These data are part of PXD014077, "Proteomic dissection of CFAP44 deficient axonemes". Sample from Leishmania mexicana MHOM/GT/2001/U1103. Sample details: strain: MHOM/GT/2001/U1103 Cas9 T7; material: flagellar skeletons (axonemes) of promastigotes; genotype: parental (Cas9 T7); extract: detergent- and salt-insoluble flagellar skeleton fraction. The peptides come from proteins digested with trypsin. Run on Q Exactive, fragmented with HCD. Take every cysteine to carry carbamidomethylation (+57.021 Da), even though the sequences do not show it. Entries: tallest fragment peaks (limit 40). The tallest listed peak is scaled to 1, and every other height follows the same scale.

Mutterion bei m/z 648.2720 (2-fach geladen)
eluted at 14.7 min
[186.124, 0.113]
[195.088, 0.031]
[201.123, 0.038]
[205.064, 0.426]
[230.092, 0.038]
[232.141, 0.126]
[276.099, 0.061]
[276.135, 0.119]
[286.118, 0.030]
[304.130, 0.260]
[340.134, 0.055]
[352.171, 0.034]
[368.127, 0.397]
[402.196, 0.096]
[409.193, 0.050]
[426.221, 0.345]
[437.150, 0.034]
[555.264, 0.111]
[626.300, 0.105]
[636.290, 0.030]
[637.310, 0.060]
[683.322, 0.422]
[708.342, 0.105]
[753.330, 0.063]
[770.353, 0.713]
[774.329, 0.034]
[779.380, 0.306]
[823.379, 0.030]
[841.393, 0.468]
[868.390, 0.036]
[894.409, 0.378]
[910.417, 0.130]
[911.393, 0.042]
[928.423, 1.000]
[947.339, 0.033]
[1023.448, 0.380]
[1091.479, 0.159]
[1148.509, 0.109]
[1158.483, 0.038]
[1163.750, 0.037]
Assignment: M(ox)GYSASGAEGHGR, 90%
Formula: C51H78N18O20S | Calculated mass: 1294.5360 Da | Error: -5.1 ppm | Explained intensity: 73% | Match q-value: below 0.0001 | Measured neutral mass: 1294.529 Da | Order taken from the database: G10-H11, G12-R13
Labelled peaks:
| m/z | ion |
|---|---|
| 195.088 | internal-GH |
| 205.064 | b2 |
| 232.141 | y2 |
| 304.130 | b3-CH4SO |
| 340.134 | a3 |
| 352.171 | y3-NH3 |
| 368.127 | b3 |
| 409.193 | y4-NH3 |
| 426.221 | y4 |
| 437.150 | b4-H2O |
| 555.264 | y5 |
| 626.300 | y6 |
| 683.322 | y7 |
| 753.330 | y8-NH3 |
| 770.353 | y8 |
| 823.379 | y9-H2O |
| 841.393 | y9 |
| 910.417 | y10-H2O |
| 911.393 | y10-NH3 |
| 928.423 | y10 |
| 1091.479 | y11 |
| 1148.509 | y12 |